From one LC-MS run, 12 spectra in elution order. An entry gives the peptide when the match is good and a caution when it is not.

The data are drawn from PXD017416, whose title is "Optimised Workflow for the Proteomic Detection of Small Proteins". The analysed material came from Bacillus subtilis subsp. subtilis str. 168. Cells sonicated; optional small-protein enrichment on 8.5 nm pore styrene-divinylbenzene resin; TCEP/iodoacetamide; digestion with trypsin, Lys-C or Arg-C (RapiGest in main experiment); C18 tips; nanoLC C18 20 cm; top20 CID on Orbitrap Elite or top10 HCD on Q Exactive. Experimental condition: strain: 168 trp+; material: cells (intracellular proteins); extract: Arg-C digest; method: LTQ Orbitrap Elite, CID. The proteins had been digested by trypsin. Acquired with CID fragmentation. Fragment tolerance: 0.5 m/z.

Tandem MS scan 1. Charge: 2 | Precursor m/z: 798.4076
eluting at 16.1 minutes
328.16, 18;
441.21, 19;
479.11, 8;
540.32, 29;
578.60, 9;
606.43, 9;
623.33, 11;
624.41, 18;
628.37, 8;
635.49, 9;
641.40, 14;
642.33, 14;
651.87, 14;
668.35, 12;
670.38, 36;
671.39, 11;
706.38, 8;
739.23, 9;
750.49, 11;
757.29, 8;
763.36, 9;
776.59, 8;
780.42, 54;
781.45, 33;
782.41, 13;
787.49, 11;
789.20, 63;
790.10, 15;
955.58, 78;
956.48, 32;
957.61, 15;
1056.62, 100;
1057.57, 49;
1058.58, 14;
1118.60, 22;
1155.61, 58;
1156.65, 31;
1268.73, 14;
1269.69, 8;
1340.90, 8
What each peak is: 628.37 [y(6)]; 757.29 [y(7) +E]; 955.58 [y(9) +PT]; 1056.62 [y(10) +T]; 1155.61 [y(11) +V]; 578.60 [y(11)^2]; 1268.73 [y(12) +I]; 670.38 [y(13)^2 +A]; 328.16 [b(4)]; 441.21 [b(5) +I]; 540.32 [b(6) +V]; 641.40 [b(7) +T]; 623.33 [b(7)-H2O]; 624.41 [b(7)-NH3]; 789.20 [precursor-H2O^2]; 956.48 [y(9) M+1]; 1057.57 [y(10) M+1]; 1156.65 [y(11) M+1]; 1269.69 [y(12) M+1]
First choice: NAAAIVTPTESGHTAR
Estimated confidence: fairly confident
Modified residues: none; Precursor error: -3.6 ppm; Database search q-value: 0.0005; Taxon: Bacillus subtilis; Precursor neutral mass: 1594.801 Da

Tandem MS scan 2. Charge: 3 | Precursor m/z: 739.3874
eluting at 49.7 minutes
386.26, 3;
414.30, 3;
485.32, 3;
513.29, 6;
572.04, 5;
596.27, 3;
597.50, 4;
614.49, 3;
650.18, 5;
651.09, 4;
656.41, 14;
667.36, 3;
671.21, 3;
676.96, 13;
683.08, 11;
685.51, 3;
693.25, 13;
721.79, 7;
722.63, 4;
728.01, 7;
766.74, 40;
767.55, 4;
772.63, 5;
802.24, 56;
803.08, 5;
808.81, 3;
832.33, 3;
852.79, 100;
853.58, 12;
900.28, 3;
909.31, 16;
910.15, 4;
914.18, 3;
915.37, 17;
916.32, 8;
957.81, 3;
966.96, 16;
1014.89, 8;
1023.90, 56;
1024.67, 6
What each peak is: 772.63 [y(7)]; 572.04 [y(11)^2]; 693.25 [y(13)^2 +NQ]; 766.74 [y(14)^2 +F]; 802.24 [y(15)^2 +A]; 852.79 [y(16)^2 +T]; 909.31 [y(17)^2 +L]; 966.96 [y(18)^2 +D]; 1023.90 [y(19)^2 +N]; 683.08 [y(19)^3]; 513.29 [b(5)]; 614.49 [b(6) +T]; 685.51 [b(7) +A]; 832.33 [b(8) +F]; 676.96 [y(19)-H2O^3]; 596.27 [b(6)-H2O]; 667.36 [b(7)-H2O]
First choice: AVNDLTAFNQLADAAKAQLNK
Estimated confidence: fairly confident
Modified residues: none; Precursor error: -8.7 ppm; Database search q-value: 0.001; Taxon: Bacillus subtilis; Precursor neutral mass: 2215.140 Da

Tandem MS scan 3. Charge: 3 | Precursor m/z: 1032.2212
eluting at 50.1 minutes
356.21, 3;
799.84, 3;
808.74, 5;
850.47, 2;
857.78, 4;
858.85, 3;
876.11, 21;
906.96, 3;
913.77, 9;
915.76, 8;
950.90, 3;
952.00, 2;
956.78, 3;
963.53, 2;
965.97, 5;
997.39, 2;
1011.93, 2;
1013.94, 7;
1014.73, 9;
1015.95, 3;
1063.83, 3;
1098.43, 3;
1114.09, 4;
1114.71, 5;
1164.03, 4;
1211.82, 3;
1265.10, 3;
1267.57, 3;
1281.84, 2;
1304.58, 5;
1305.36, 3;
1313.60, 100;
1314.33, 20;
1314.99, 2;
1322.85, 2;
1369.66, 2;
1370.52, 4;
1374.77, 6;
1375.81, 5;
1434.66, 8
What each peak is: 1014.73 [y(19)^2]; 1114.71 [y(21)^2 +TV]; 1164.03 [y(22)^2 +V]; 1265.10 [y(24)^2 +SD]; 1313.60 [y(25)^2 +P]; 876.11 [y(25)^3]; 1370.52 [y(26)^2 +I]; 913.77 [y(26)^3]; 1434.66 [y(27)^2 +E]; 356.21 [b(3) +LLE]; 1281.84 [b(12)]
First choice: LLEIPSDVTVTLNDN[Deamidated]NTVAVKGPKGELTR
Estimated confidence: doubtful
Lower-ranked matches: LLEIPSDVTVTLNDNN[Deamidated]TVAVKGPKGELTR (doubtful); LLEIPSDVTVTLN[Deamidated]DNNTVAVKGPKGELTR (doubtful)
The doubt is over which residue is modified.
Precursor neutral mass: 3093.642 Da

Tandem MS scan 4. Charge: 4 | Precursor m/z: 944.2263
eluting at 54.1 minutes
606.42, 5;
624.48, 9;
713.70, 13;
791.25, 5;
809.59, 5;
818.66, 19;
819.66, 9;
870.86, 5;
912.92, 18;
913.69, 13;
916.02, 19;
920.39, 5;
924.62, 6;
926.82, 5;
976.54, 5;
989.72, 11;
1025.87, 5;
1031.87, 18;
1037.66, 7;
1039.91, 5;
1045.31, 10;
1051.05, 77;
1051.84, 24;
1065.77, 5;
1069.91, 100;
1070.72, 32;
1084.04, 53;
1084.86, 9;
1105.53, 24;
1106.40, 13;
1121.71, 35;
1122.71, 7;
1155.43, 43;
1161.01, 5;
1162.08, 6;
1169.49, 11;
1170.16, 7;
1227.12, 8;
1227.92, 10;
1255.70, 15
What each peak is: 1069.91 [y(19)^2]; 713.70 [y(19)^3]; 1105.53 [y(20)^2 +A]; 1169.49 [y(21)^2 +Q]; 1227.12 [y(22)^2 +D]; 1255.70 [y(23)^2 +G]; 1051.05 [y(29)^3]; 1084.04 [y(30)^3 +V]; 1121.71 [y(31)^3 +L]; 1155.43 [y(32)^3 +T]; 624.48 [b(7)]; 809.59 [b(9) +GQ]; 1037.66 [b(11) +EV]; 924.62 [b(19)^2]; 606.42 [b(7)-H2O]; 920.39 [b(10)-H2O]; 818.66 [b(17)^2 or y(22)^3]
First choice: GGPVTLVGQEVKVGDQAPDFTVLTN[Deamidated]SLEEKSLADMK
Estimated confidence: tentative
Lower-ranked matches: GGPVTLVGQEVKVGDQ[Deamidated]APDFTVLTNSLEEKSLADMK (doubtful)
The doubt is over which residue is modified.
Precursor neutral mass: 3772.876 Da

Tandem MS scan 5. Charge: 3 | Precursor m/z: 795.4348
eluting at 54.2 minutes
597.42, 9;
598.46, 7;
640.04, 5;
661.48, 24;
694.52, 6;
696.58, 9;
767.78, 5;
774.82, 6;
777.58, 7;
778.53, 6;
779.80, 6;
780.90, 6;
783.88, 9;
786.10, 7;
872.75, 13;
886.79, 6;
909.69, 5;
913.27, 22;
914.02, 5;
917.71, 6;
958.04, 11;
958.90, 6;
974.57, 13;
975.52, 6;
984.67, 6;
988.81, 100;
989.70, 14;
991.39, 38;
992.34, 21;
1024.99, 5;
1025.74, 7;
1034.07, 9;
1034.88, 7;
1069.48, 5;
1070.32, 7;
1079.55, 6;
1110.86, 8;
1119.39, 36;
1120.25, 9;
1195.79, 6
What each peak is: no assignments
First choice: unassigned
Precursor neutral mass: 2383.283 Da

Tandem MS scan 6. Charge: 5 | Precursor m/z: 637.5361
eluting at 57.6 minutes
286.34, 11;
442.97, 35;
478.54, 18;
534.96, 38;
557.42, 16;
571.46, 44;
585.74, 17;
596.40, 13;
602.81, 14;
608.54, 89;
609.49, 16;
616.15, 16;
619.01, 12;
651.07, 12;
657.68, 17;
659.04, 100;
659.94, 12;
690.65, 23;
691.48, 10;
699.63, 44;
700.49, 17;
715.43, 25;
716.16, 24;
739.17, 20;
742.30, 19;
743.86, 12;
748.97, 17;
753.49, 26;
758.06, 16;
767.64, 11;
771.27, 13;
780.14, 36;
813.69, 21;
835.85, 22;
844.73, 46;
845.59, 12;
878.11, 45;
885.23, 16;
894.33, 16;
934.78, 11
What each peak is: 571.46 [y(5)]; 286.34 [y(5)^2]; 442.97 [y(8)^2 +GQK]; 478.54 [y(9)^2 +A]; 534.96 [y(10)^2 +I]; 608.54 [y(11)^2 +F]; 659.04 [y(12)^2 +T]; 715.43 [y(13)^2 +L]; 780.14 [y(14)^2 +E]; 844.73 [y(15)^2 +E]; 894.33 [y(16)^2 +V]; 813.69 [b(17)^2]; 878.11 [b(18)^2 +E]; 934.78 [b(19)^2 +L]; 699.63 [b(15)^2 or y(6)]; 748.97 [b(16)^2 or y(21)^3]
First choice: GVGDAVQNAKAIDSAVEELTFIAGQKPVVTR
Estimated confidence: fairly confident
Modified residues: none; Precursor error: -15.5 ppm; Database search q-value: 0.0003; Taxon: Bacillus subtilis; Precursor neutral mass: 3182.644 Da

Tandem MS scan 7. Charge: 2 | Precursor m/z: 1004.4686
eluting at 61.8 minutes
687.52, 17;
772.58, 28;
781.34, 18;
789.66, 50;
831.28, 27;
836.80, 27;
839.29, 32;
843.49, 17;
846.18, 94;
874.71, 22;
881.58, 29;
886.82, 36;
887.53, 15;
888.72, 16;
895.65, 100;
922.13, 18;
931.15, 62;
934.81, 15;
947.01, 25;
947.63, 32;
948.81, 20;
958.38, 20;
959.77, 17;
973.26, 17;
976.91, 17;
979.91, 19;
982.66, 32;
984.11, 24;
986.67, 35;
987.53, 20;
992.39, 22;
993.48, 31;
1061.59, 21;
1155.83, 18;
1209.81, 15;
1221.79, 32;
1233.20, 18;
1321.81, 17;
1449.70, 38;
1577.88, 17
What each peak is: 687.52 [y(7)]; 1061.59 [y(10) +ENM]; 947.63 [b(8)]; 1321.81 [b(11) +ENM]; 1449.70 [b(13) +GA]; 1577.88 [b(14) +K]; 789.66 [b(14)^2]; 846.18 [b(15)^2 +L]; 895.65 [b(16)^2 +V]; 874.71 [y(16)-H2O^2]; 931.15 [b(17)^2 or y(17)-H2O^2]; 948.81 [b(8) M+1]
First choice: EIELEDAFENMGAKLVAE
Estimated confidence: doubtful
Precursor neutral mass: 2006.923 Da

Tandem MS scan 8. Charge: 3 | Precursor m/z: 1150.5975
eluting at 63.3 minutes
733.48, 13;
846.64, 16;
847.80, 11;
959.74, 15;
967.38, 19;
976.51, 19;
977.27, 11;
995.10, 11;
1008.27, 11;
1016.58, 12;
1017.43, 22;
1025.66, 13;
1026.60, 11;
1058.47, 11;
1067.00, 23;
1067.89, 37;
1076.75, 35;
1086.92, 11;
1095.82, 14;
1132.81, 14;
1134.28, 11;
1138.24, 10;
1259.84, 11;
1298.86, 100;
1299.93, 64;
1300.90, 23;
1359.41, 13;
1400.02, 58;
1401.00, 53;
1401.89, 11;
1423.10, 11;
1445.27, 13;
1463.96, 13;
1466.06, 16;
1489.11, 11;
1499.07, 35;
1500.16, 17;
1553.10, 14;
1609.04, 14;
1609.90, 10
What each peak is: 733.48 [y(7)]; 846.64 [y(8) +L]; 959.74 [y(9) +L]; 1298.86 [y(12) +PEL]; 1400.02 [y(13) +T]; 1499.07 [y(14) +V]; 1095.82 [y(21)^2]; 976.51 [b(18)^2]; 1076.75 [b(20)^2 +VT]; 1359.41 [b(25)^2]; 1609.04 [b(30)^2]; 847.80 [y(8) M+1]; 1299.93 [y(12) M+1]; 1401.00 [y(13) M+1]; 1500.16 [y(14) M+1]
First choice: EYAVVNLDKLN[Deamidated]GFAEGTEVTPELLLETGVISK
Estimated confidence: tentative
Lower-ranked matches: EYAVVN[Deamidated]LDKLNGFAEGTEVTPELLLETGVISK (doubtful)
The doubt is over which residue is modified.
Precursor neutral mass: 3448.771 Da

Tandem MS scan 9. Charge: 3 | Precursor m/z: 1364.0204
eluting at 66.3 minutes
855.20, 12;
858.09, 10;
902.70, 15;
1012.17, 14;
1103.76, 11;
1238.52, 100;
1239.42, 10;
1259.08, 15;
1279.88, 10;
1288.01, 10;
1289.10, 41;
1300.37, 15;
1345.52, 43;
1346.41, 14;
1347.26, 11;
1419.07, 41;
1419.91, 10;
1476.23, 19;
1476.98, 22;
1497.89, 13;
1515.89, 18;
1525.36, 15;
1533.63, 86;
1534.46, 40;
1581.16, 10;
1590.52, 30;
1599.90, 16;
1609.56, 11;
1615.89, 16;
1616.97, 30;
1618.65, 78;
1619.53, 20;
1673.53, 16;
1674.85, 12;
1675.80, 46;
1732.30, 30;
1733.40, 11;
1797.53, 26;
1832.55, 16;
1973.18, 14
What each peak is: 1103.76 [y(10)]; 1616.97 [y(15)]; 1012.17 [y(19)^2]; 1238.52 [y(24)^2]; 1289.10 [y(25)^2 +T]; 1345.52 [y(26)^2 +L]; 1419.07 [y(27)^2 +F]; 1476.23 [y(28)^2 +D]; 1533.63 [y(29)^2 +N]; 1618.65 [y(31)^2 +GL]; 1675.80 [y(32)^2 +N]; 1732.30 [y(33)^2 +L]; 855.20 [b(8)]; 1615.89 [b(15)]; 1599.90 [y(15)-NH3]; 1279.88 [y(25)-H2O^2]; 1609.56 [y(31)-H2O^2]
First choice: AVEQAELNGLNDFLTGPNAIAFSTEDVVAPAKVLN[Deamidated]DFAK
Estimated confidence: leaning
Lower-ranked matches: AVEQAELNGLNDFLTGPN[Deamidated]AIAFSTEDVVAPAKVLNDFAK (doubtful)
The doubt is over which residue is modified.
Precursor neutral mass: 4089.039 Da

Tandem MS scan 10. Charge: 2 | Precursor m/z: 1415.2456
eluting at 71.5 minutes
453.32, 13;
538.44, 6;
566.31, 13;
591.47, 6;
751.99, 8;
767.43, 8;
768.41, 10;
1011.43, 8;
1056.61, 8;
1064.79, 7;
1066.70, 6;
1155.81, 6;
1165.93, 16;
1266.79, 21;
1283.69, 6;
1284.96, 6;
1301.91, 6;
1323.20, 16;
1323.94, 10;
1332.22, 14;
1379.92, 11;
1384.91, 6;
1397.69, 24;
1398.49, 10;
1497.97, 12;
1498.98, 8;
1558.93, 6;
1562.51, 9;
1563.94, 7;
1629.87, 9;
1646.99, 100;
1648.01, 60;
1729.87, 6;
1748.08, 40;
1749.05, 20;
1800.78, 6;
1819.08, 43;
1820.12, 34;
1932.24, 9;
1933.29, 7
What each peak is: 591.47 [y(5)]; 1266.79 [y(11)]; 1379.92 [y(12) +I]; 1646.99 [y(15) +PGL]; 1748.08 [y(16) +T]; 1819.08 [y(17) +A]; 1932.24 [y(18) +I]; 1323.20 [y(25)^2]; 1563.94 [b(16)]; 453.32 [b(5)-NH3]; 566.31 [b(6)-NH3]; 767.43 [b(8)-H2O]; 768.41 [b(8)-NH3]; 1064.79 [b(11)-H2O]; 1155.81 [a(12)]; 1648.01 [y(15) M+1]; 1749.05 [y(16) M+1]; 1820.12 [y(17) M+1]; 1933.29 [y(18) M+1]
First choice: QGVQGISDLIATPGLINLDFADVKTIM
Estimated confidence: fairly confident
Modified residues: none; Precursor error: -8.0 ppm; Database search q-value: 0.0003; Taxon: Bacillus subtilis; Precursor neutral mass: 2828.477 Da

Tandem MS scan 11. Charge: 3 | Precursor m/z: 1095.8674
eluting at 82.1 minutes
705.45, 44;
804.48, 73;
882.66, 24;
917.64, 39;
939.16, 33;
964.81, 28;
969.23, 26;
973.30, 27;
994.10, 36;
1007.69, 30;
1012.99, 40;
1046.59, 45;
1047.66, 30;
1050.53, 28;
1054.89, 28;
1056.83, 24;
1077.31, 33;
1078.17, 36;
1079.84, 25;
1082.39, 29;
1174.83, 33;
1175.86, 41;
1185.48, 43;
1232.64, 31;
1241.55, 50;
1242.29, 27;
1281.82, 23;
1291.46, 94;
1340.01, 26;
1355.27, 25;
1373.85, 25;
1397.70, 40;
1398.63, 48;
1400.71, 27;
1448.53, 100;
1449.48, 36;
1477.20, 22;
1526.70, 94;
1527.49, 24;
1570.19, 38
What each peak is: 705.45 [y(7)]; 804.48 [y(8) +V]; 917.64 [y(9) +I]; 1046.59 [y(10) +E]; 1174.83 [y(12) +AG]; 1077.31 [y(30)^3]; 1012.99 [b(18)^2]; 1056.83 [b(19)^2 +S]; 1185.48 [b(22)^2 +AGE]; 1241.55 [b(23)^2 +I]; 1291.46 [b(24)^2 +V]; 1398.63 [b(26)^2 +DV]; 1477.20 [b(28)^2 +TG]; 1526.70 [b(29)^2 +V]; 1570.19 [b(30)^2 +S]; 1232.64 [b(23)-H2O^2]; 1340.01 [b(25)-H2O^2 or b(25)-NH3^2]; 1047.66 [y(10) M+1]
First choice: GVEMDAYEVGQ[Deamidated]EVKVEIFSAGEIVDVTGVSK
Estimated confidence: leaning
Precursor neutral mass: 3284.580 Da

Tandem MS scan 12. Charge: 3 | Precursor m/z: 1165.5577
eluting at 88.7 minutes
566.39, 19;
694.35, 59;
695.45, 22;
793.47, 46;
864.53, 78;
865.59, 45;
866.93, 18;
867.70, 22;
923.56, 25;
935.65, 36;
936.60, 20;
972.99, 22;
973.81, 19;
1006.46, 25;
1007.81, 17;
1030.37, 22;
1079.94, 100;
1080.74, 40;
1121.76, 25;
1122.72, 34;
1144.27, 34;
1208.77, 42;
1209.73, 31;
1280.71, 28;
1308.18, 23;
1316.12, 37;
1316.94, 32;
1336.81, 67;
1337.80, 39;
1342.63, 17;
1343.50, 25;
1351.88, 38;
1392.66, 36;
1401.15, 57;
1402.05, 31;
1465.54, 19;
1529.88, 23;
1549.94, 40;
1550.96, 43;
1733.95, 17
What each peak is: 566.39 [y(4)]; 694.35 [y(5) +Q]; 793.47 [y(6) +V]; 864.53 [y(7) +A]; 935.65 [y(8) +A]; 1006.46 [y(9) +A]; 1121.76 [y(10) +D]; 1208.77 [y(11) +S]; 1336.81 [y(12) +Q]; 1550.96 [y(14) +N[Deamidated]V]; 1122.72 [b(9)]; 866.93 [b(14)^2]; 923.56 [b(15)^2 +I]; 972.99 [b(16)^2 +V]; 1144.27 [b(19)^2 +N[Deamidated]VQ]; 1280.71 [b(22)^2 +SDA]; 1316.12 [b(23)^2 +A]; 1351.88 [b(24)^2 +A]; 1401.15 [b(25)^2 +V]; 1465.54 [b(26)^2 +Q]; 1529.88 [b(27)^2 +E]; 695.45 [y(5) M+1]; 865.59 [y(7) M+1]; 936.60 [y(8) M+1]; 1209.73 [y(11) M+1]; 1337.80 [y(12) M+1]
First choice: LAYEINDFRDGFYQIVN[Deamidated]VQSDAAAVQEFDR
Estimated confidence: doubtful
Lower-ranked matches: LAYEIN[Deamidated]DFRDGFYQIVNVQSDAAAVQEFDR (doubtful); LAYEINDFR[Deamidated]DGFYQIVNVQSDAAAVQEFDR (doubtful); LAYEINDFRDGFYQIVNVQ[Deamidated]SDAAAVQEFDR (doubtful)
The doubt is over which residue is modified.
Taxon: Bacillus subtilis; Precursor neutral mass: 3493.651 Da